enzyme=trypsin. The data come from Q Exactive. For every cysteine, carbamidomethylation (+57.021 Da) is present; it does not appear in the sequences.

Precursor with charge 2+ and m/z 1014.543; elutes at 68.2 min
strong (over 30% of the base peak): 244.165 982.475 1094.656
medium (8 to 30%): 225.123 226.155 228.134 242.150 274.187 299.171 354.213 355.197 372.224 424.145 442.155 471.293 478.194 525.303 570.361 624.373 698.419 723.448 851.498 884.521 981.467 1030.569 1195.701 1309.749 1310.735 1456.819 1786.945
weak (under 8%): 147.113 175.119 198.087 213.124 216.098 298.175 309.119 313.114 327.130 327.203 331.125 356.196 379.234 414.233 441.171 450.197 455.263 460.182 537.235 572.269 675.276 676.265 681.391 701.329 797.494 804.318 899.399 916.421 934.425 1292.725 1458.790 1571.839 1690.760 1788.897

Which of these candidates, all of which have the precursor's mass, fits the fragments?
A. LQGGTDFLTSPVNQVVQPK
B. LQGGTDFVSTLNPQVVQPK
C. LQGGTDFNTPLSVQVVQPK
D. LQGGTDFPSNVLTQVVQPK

Selected: C, LQGGTDFNTPLSVQVVQPK.

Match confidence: very strong, 99%
Annotation: y1+ (147.113), internal NT-H2O (198.087), internal NT (216.098), b2-NH3+ (225.123), y2-H2O+ (226.155), internal VQ (228.134), b2+ (242.150), y2+ (244.165), internal PLS (298.175), b3+ (299.171), internal VQV (327.203), internal GGTD (331.125), y3-H2O+ (354.213), y3-NH3+ (355.197), b4+ (356.196), y3+ (372.224), internal SVQV (414.233), internal QVVQ (455.263), y4+ (471.293), internal TDFN (478.194), internal PLSVQ (525.303), y5+ (570.361), b6+ (572.269), internal PLSVQV (624.373), y6-NH3+ (681.391), y6+ (698.419), b7-H2O+ (701.329), y7+ (797.494), y8+ (884.521), b9-H2O+ (916.421), b9+ (934.425), y10+ (1094.656), y11+ (1195.701), y12-NH3+ (1292.725), y12+ (1309.749), y13+ (1456.819), y14+ (1571.839), y17+ (1786.945)